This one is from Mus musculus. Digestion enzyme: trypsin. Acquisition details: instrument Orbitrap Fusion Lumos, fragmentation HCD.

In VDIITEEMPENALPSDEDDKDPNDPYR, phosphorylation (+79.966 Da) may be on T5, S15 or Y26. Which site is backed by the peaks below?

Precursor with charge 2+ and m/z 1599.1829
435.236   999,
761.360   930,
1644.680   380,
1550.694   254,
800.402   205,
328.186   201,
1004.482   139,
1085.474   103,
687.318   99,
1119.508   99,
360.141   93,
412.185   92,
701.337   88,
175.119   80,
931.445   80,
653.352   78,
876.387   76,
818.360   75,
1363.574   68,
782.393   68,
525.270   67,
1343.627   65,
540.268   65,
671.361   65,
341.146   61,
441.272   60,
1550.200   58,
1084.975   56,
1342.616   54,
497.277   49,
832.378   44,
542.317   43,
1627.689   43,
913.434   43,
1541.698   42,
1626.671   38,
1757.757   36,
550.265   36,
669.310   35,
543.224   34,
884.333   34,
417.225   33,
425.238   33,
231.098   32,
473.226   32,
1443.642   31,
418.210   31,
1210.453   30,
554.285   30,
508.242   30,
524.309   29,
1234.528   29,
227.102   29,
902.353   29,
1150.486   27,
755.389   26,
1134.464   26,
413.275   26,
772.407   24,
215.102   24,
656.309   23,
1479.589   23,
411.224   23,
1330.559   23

The modification sits at S15, so the peptide is VDIITEEMPENALPS(ph)DEDDKDPNDPYR. Agreement with b6 at 671.361, b7 at 800.402 and b8 at 931.445 is found for S15 but not for T5. The signal assigned to y3 at 435.236, y6 at 761.360 and y8 at 1004.482 is compatible with S15 and not with Y26.

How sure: high
Labelled peaks: 175.119 y1, 215.102 b2, 227.102 internal PE, 231.098 internal TE, 328.186 b3, 341.146 internal PEN, 360.141 internal TEE, 412.185 internal PENA, 413.275 a4, 417.225 y3-H2O, 418.210 y3-NH3, 435.236 y3, 441.272 b4, 473.226 internal ITEE, 524.309 b5-H2O, 525.270 internal PENAL, 542.317 b5, 550.265 y4, 653.352 b6-H2O, 671.361 b6, 761.360 y6, 772.407 a7, 782.393 b7-H2O, 800.402 b7, 876.387 y7, 913.434 b8-H2O, 931.445 b8, 1004.482 y8, 1084.975 y19-H3PO4++, 1085.474 y19-H3PO4++ M+1, 1119.508 y9, 1150.486 y20-H3PO4++, 1234.528 y10, 1342.616 b12, 1343.627 b12 M+1, 1363.574 y11, 1550.200 precursor-H3PO4++, 1644.680 y14-H3PO4, 1757.757 y15-H3PO4